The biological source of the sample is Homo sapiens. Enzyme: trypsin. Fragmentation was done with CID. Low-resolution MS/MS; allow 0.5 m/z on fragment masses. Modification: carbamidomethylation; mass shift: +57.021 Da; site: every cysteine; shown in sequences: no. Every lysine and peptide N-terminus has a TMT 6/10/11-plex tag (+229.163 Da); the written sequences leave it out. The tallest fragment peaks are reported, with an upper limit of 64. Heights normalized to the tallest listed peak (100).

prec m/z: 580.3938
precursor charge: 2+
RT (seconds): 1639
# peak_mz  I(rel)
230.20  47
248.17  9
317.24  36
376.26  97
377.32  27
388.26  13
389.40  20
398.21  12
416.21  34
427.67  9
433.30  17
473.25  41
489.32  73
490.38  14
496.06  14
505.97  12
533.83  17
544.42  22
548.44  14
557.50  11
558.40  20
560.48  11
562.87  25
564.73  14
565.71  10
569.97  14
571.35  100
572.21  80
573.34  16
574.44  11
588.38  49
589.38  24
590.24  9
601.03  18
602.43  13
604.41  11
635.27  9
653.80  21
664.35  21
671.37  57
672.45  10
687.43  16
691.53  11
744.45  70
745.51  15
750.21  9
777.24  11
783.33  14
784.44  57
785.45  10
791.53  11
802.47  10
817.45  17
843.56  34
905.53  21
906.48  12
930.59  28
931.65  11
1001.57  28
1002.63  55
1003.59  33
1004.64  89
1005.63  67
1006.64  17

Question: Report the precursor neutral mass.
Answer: First m/z − 1.00728, then × 2: 1158.773 Da.

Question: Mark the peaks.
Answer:
376.26  y1 +K
489.32  y2 +L
588.38  y3 +V
687.43  y4 +V
744.45  y5 +G
843.56  y6 +V
317.24  b1 +S
416.21  b2 +V
473.25  b3 +G
671.37  b5 +VV
784.44  b6 +L
398.21  b2-18
388.26  a2
571.35  precursor-18^2+
377.32  y1 isotope
490.38  y2 isotope
589.38  y3 isotope
672.45  b5 isotope
745.51  y5 isotope
785.45  b6 isotope

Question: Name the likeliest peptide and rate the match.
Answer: SVGVVLK
Conf.: 99%
Other contenders: none found

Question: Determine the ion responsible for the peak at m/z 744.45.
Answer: m/z 744.45 is due to y5, that is, the last 5 residues (GVVLK), charge 1+.

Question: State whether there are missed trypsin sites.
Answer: Missed sites: 0.

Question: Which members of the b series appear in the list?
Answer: b1, b2, b3, b5 and b6.